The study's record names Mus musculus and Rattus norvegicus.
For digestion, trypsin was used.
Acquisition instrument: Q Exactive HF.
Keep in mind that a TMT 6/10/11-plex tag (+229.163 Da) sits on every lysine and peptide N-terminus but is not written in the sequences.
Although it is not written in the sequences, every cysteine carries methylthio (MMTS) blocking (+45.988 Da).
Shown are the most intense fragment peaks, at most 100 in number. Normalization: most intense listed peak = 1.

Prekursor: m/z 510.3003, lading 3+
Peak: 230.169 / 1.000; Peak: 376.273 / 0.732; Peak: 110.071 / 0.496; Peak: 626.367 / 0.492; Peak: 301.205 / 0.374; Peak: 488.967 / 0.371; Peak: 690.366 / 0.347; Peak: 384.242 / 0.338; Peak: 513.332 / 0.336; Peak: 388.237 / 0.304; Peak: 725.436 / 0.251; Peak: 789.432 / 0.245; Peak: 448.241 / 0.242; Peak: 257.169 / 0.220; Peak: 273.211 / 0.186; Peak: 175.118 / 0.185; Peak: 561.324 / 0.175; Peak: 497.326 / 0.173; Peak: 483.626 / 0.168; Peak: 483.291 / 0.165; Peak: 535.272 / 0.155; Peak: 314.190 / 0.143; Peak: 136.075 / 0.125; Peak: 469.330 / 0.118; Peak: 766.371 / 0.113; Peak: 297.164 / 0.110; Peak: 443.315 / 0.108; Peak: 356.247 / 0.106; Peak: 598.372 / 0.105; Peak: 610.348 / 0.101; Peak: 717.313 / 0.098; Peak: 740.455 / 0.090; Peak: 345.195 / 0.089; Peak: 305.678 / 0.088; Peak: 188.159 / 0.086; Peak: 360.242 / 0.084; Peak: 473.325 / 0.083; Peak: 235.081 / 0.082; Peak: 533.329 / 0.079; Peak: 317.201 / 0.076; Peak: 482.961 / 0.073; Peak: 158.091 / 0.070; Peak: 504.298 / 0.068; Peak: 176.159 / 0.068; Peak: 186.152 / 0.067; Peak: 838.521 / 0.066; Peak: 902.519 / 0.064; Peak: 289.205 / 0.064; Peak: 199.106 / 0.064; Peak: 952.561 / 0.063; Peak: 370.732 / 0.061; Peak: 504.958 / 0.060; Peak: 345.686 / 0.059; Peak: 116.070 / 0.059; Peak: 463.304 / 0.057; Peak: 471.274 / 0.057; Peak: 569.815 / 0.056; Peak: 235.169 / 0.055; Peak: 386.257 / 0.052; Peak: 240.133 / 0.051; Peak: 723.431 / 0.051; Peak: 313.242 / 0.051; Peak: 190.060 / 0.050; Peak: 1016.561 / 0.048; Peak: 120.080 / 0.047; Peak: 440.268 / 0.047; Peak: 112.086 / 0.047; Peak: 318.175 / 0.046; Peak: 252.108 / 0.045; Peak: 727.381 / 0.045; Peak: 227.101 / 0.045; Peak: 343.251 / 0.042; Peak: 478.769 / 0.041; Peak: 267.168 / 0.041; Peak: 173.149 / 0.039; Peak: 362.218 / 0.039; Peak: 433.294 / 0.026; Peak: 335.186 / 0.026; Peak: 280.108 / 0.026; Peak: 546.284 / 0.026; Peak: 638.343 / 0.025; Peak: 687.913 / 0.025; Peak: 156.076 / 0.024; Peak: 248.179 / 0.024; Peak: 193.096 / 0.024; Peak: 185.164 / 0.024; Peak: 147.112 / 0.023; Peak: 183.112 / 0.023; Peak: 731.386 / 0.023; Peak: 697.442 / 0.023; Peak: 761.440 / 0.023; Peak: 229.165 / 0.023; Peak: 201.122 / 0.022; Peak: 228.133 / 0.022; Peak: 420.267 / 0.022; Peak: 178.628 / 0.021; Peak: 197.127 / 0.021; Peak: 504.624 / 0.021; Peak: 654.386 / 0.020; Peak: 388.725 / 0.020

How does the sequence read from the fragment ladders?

The precursor m/z of 510.3003 at charge 3+ translates to a neutral mass of 1527.879 Da.

y ladder (C-terminus first), start = water + proton (19.018):
y1 376.273: +357.255 = K(+229.16)
y2 513.332: +137.059 = H
y4 740.455: +227.123 = possibly A + R, or L/I + N, or Q + V
The last y ion falls 788.43 short of MH+, which corresponds to residues left unassigned

b ladder, read from the N-terminal end, beginning with a proton (1.007):
b1 301.205: +300.198 = A with the terminal +229.16
b2 448.241: +147.036 = M(+15.99)
b3 561.324: +113.083 = L/I
b4 690.366: +129.042 = E
b5 789.432: +99.066 = V
b6 902.519: +113.087 = L/I
b7 1016.561: +114.042 = N
Mass difference, last b ion to MH+ minus H2O: 494.31 = possibly H + K(+229.16)

AM(ox)IEVINHK is the matched peptide, and its calculated mass is 1527.885 Da. The steps do not tell L from I, so the letters chosen there are not shown by the ladders.

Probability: 0.99
Peak assignments:
230.169,whole tag
376.273,y1
110.071,imm(H)
626.367,b4-64
301.205,b1
488.967,precursor-64^3+
690.366,b4
384.242,b2-64
513.332,y2
725.436,b5-64
789.432,b5
448.241,b2
257.169,y2^2+
273.211,a1
561.324,b3
497.326,b3-64
314.190,y3^2+
610.348,y3-17
740.455,y4
305.678,y3-17^2+
533.329,a3
504.298,precursor-18^3+
838.521,b6-64
902.519,b6
952.561,b7-64
370.732,y4^2+
723.431,y4-17
1016.561,b7
362.218,y4-17^2+
761.440,a5
420.267,y5^2+
504.624,precursor-17^3+